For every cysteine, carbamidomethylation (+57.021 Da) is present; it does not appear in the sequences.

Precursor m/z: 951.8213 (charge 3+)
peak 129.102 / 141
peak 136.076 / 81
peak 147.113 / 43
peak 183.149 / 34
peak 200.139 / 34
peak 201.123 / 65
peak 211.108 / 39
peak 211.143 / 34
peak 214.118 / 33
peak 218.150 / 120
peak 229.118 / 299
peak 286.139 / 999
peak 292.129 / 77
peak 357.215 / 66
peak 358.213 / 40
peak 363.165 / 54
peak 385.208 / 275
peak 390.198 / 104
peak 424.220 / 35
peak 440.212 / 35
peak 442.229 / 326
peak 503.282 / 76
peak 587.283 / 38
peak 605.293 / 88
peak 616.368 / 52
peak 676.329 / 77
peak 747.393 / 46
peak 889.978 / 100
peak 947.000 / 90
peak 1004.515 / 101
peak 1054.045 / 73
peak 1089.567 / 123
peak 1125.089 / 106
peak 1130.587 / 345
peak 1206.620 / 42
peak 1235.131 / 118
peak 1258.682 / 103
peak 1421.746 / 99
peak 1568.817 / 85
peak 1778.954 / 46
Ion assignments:
286.139 → b3
1130.587 → y11
442.229 → b5
229.118 → b2
385.208 → b4
129.102 → y1-H2O
1089.567 → y20++
218.150 → y2
1235.131 → y23++
1125.089 → y21++
390.198 → y4
1258.682 → y12
1004.515 → y18++
889.978 → y16++
1421.746 → y13
947.000 → y17++
605.293 → b6
1568.817 → y14
136.076 → Imm-Y
676.329 → b7
292.129 → int(GYA)
503.282 → y5
357.215 → a4
201.123 → a2
363.165 → int(GYAA)
616.368 → y6
1778.954 → y16
147.113 → y1
1206.620 → y22++
358.213 → int(PIF)
211.108 → b2-H2O
587.283 → b6-H2O
424.220 → b5-H2O
440.212 → int(DNPI)
183.149 → int(PI-CO)
211.143 → int(PI)
200.139 → y2-H2O
214.118 → int(GVG)
Assignment: [+27.9949]-SLGVGYAAVDNPIFYKPNTAMLLGDAK (0.80); alternatively S[+27.9949]LGVGYAAVDNPIFYKPNTAMLLGDAK (0.10)
From protein: NAD(P) transhydrogenase, mitochondrial (Nnt, Q61941); Species: Mus musculus

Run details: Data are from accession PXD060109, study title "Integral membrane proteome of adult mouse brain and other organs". Taxon: Mus musculus. Experimental condition: genotype: wild type; material: heart; extract: integral membrane fraction (carbonate-extracted); time: adult. The peptides come from proteins digested with trypsin.